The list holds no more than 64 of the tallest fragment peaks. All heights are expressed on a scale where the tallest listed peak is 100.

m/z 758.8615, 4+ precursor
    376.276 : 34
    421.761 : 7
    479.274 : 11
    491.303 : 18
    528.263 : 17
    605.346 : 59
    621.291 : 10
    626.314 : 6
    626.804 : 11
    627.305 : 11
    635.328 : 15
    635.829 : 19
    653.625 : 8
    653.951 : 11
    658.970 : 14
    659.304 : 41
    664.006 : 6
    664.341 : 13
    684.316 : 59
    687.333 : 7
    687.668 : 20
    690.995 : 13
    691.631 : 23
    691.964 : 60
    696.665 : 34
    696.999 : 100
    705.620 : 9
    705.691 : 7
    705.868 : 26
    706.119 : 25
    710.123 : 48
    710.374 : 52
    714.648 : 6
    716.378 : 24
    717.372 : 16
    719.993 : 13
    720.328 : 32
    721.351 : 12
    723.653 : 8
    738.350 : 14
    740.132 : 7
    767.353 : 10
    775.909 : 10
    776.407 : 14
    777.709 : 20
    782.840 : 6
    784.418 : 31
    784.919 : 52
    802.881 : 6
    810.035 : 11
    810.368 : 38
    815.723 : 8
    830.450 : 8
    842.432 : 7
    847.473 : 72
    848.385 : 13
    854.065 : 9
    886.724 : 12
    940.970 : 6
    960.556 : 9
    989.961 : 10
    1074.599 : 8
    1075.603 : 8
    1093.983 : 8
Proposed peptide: [+229.1629]-K[+229.1629]EGS[+79.9663]DNT[+79.9663]DVHEQNILENDK[+229.1629] (99%)
Modifications: a TMT 6/10/11-plex tag on the N-terminus, a TMT 6/10/11-plex tag on K1, phosphorylation on S4, phosphorylation on T7 and a TMT 6/10/11-plex tag on K19 | Formula: C112[13C]12H203N30[15N]3O50P2 | Calculated mass: 3031.4145 Da | Precursor error: +0.8 ppm | Source protein: GTPase-activating protein, putative (PF3D7_0907200, Q8I379) | Observed mass: 3031.417 Da | Order taken from the database: K1-D5, N6-D8, H10-Q12, L15-E16
Fragment ions:
    376.276 : 34 "y1"
    421.761 : 7 "b4-H3PO4 2+"
    479.274 : 11 "b5-H3PO4 2+"
    491.303 : 18 "y2"
    528.263 : 17 "b5 2+"
    605.346 : 59 "y3"
    621.291 : 10 "unassigned"
    626.314 : 6 "unassigned"
    626.804 : 11 "b7-H3PO4 2+"
    627.305 : 11 "b7-H3PO4 2+ isotope"
    635.328 : 15 "unassigned"
    635.829 : 19 "unassigned"
    653.625 : 8 "unassigned"
    653.951 : 11 "unassigned"
    658.970 : 14 "unassigned"
    659.304 : 41 "unassigned"
    664.006 : 6 "unassigned"
    664.341 : 13 "unassigned"
    684.316 : 59 "b8-H3PO4 2+"
    687.333 : 7 "unassigned"
    687.668 : 20 "unassigned"
    690.995 : 13 "unassigned"
    691.631 : 23 "b13 3+"
    691.964 : 60 "unassigned"
    696.665 : 34 "unassigned"
    696.999 : 100 "unassigned"
    705.620 : 9 "unassigned"
    705.691 : 7 "unassigned"
    705.868 : 26 "unassigned"
    706.119 : 25 "unassigned"
    710.123 : 48 "unassigned"
    710.374 : 52 "unassigned"
    714.648 : 6 "unassigned"
    716.378 : 24 "y4-H2O"
    717.372 : 16 "unassigned"
    719.993 : 13 "unassigned"
    720.328 : 32 "unassigned"
    721.351 : 12 "unassigned"
    723.653 : 8 "unassigned"
    738.350 : 14 "unassigned"
    740.132 : 7 "unassigned"
    767.353 : 10 "unassigned"
    775.909 : 10 "y11-NH3 2+"
    776.407 : 14 "y11-NH3 2+ isotope"
    777.709 : 20 "unassigned"
    782.840 : 6 "b9 2+"
    784.418 : 31 "y11 2+"
    784.919 : 52 "y11 2+ isotope"
    802.881 : 6 "unassigned"
    810.035 : 11 "b16 3+"
    810.368 : 38 "unassigned"
    815.723 : 8 "unassigned"
    830.450 : 8 "y5-NH3"
    842.432 : 7 "unassigned"
    847.473 : 72 "y5"
    848.385 : 13 "unassigned"
    854.065 : 9 "unassigned"
    886.724 : 12 "unassigned"
    940.970 : 6 "unassigned"
    960.556 : 9 "y6"
    989.961 : 10 "unassigned"
    1074.599 : 8 "y7"
    1075.603 : 8 "y7 isotope"
    1093.983 : 8 "unassigned"

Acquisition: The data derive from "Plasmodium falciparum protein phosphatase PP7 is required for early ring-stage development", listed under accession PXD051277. The origin of the sample is Plasmodium falciparum 3D7. Digestion of the proteins employed trypsin. For these measurements the instrument was Orbitrap Eclipse and fragmentation was done by CID.